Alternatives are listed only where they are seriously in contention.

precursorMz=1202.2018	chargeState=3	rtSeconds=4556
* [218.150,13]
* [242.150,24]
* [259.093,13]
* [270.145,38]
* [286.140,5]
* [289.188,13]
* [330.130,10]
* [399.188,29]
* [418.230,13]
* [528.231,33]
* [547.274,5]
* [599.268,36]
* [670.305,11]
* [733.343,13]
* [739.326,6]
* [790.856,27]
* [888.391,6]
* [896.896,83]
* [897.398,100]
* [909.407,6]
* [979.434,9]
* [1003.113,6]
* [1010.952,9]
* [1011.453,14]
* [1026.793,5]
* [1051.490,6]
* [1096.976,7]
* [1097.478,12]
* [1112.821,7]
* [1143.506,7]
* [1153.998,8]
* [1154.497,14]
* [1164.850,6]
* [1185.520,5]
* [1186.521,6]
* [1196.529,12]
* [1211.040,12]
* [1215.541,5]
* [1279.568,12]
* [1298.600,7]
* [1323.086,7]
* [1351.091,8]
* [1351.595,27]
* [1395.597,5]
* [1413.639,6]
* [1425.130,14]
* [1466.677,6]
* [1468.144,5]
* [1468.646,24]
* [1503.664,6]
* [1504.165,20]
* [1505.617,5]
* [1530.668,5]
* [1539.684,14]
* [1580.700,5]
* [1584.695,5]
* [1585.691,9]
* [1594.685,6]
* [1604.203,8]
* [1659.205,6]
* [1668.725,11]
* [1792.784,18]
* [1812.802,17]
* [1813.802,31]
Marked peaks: y2 +AK = 218.15; y3 +A = 289.19; y4 +E = 418.23; y5 +E = 547.27; y11 = 1051.49; y14²⁺ +REE = 733.34; y15 +D = 1580.70; y15²⁺ = 790.86; y17 +PD = 1792.78; y17²⁺ = 896.90; y19²⁺ +LD = 1010.95; y21²⁺ +GD = 1096.98; y22²⁺ +N = 1154.00; y26²⁺ = 1351.09; y28²⁺ +SF = 1468.14; y29²⁺ +A = 1503.66; b3 +[+42.0106]-AGV = 270.15; b4 +E = 399.19; b5 +E = 528.23; b6 +A = 599.27; b7 +A = 670.31; b12 = 1185.52; b13 +L = 1298.60; b16 +NGD = 1584.70; b18 +LD = 1812.80; y17-NH3²⁺ = 888.39; y30-NH3²⁺ = 1530.67; b8-H2O = 739.33; a3 = 242.15; precursor-NH3³⁺ = 1196.53; internal EE = 259.09; internal GVE = 286.14; internal EEA = 330.13; y17²⁺ 13C = 897.40; y19²⁺ 13C = 1011.45; y21²⁺ 13C = 1097.48; y22²⁺ 13C = 1154.50; b12 13C = 1186.52; b16 13C = 1585.69; b18 13C = 1813.80
Best hit: [+42.0106]-AGVEEAASFGSHLNGDLDPDDREEGTSSTAEEAAK (very strong, 99%)
Chemical formula: C147H226N42O64
Theoretical neutral mass: 3603.5721 Da
Error: +3.2 ppm
Matched intensity: 75%
Bonds covered: 18 of 34
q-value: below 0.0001
Protein: Methionine aminopeptidase 2 (Metap2, G3HBJ9)
Species: Cricetulus griseus
Measured neutral mass: 3603.584 Da
Stretches of unproven order: A1-V3, S8-F9, G10-H12, G15-D16, L17-D18, P19-D20, R22-E24, G25-A30, A34-K35

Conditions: The sample was obtained from Cricetulus griseus. Sample conditions: strain: CHO-K1GS (non-antibody producing); material: cell pellet; medium: CD FortiCHO with 4 mM L-glutamine; treatment: cycloheximide before harvest; dose: 100 µg/ml for 5 min; time: 96 h (exponential phase). The protein sample was treated with trypsin for digestion. The peptide ions were fragmented by HCD; the mass spectrometer was Orbitrap Eclipse.